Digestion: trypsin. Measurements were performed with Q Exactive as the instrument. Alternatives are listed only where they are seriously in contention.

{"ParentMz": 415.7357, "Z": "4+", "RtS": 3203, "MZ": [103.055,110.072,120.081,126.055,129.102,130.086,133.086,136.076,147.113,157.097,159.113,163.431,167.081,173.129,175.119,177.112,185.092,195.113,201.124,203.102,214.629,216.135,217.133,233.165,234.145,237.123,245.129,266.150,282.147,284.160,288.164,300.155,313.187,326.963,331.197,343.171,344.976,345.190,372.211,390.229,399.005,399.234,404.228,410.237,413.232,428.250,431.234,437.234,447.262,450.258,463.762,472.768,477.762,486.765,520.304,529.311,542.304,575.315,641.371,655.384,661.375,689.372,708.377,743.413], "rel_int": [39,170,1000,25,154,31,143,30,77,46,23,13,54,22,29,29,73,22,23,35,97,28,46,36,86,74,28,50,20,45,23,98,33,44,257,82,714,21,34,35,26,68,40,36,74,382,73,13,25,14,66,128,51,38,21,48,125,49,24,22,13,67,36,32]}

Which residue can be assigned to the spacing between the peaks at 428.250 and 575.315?
The interval measures 147.065 and matches phenylalanine (F), residue mass 147.068.

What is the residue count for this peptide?
15 amino acid residues.

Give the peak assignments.
- y1, 147.113
- y2, 234.145
- y3, 331.197
- y4, 428.250
- y4^2, 214.629
- y5, 575.315
- y5^2, 288.164
- b3, 343.171
- b5, 542.304
- b8^2, 413.232
- b9^2, 486.765
- y1-H2O, 129.102
- y1-NH3, 130.086
- y2-H2O, 216.135
- y3-H2O, 313.187
- y3-H2O^2, 157.097
- y4-H2O, 410.237
- y14-H2O^2, 743.413
- b7-H2O, 708.377
- b8-H2O^2, 404.228
- b9-H2O^2, 477.762
- int(PS-H2O), 167.081
- int(PS), 185.092
- int(PP), 195.113
- int(FP-CO), 217.133
- int(FP), 245.129
- int(PSV-H2O), 266.150
- int(PPS), 282.147
- int(PSV), 284.160
- int(SVFI), 447.262
- Imm-F, 120.081

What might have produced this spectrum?
RADAKPSVFIFPPSK (99%)

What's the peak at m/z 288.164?
The ion at m/z 288.164 is y5^2, corresponding to the last 5 residues (FPPSK), charge 2+.

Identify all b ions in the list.
b3, b5, b8 and b9.